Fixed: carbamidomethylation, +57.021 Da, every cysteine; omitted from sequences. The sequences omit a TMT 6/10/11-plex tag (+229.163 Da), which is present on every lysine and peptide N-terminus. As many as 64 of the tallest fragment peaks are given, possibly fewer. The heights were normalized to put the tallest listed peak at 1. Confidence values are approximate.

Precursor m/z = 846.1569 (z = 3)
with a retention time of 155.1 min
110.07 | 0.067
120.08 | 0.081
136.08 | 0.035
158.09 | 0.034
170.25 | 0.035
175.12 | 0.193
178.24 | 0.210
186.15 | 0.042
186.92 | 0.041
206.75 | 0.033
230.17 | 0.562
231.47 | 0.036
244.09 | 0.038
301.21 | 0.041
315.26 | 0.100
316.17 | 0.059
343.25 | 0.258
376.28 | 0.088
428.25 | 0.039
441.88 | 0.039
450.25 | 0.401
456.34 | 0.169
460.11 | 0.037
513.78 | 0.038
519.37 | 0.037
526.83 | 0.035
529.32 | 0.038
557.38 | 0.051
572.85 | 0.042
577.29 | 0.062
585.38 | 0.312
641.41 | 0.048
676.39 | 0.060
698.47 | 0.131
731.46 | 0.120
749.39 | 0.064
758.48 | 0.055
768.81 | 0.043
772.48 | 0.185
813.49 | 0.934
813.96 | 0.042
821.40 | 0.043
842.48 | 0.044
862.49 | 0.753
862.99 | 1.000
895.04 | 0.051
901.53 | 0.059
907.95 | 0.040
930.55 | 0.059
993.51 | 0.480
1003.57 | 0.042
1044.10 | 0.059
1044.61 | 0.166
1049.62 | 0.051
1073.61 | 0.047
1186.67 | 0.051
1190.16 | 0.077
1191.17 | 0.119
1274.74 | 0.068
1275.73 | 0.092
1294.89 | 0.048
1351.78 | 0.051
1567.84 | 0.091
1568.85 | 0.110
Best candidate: LLELDPYLKPFALDFQR - high
Chemical formula: C116[13C]8H192N24[15N]2O30 | Explained intensity: 71% | Bond coverage: 11 of 16 | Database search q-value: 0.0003 | Protein: 1,4-alpha-glucan-branching enzyme (GBE1, Q6T308) | Species: Felis catus | Measured neutral mass: 2535.449 Da | Residues the ladder does not order: L8-K9, P10-F11, A12-D14, F15-Q16
Peak assignments:
y1 +R: 175.12
y3 +FQ: 450.25
y6 +ALD: 749.39
y8 +PF: 993.51
y11(2+) +YLK: 813.96
y12(2+) +P: 862.49
b1 +L: 343.25
b2 +L: 456.34
b3 +E: 585.38
b4 +L: 698.47
b5 +D: 813.49
b7 +PY: 1073.61
b9(2+) +LK: 772.48
b14(2+): 1044.10
y1-NH3: 158.09
a1: 315.26
a3: 557.38
PFA internal: 316.17
PYLK internal: 731.46
immonium F: 120.08
immonium Y: 136.08
intact tag: 230.17
y12(2+) 13C: 862.99

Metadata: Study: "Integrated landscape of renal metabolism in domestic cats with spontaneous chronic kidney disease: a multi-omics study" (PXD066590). Organism: Felis catus. Sample details: material: kidney cortex. enzyme=trypsin. Data acquired on Orbitrap Fusion Lumos.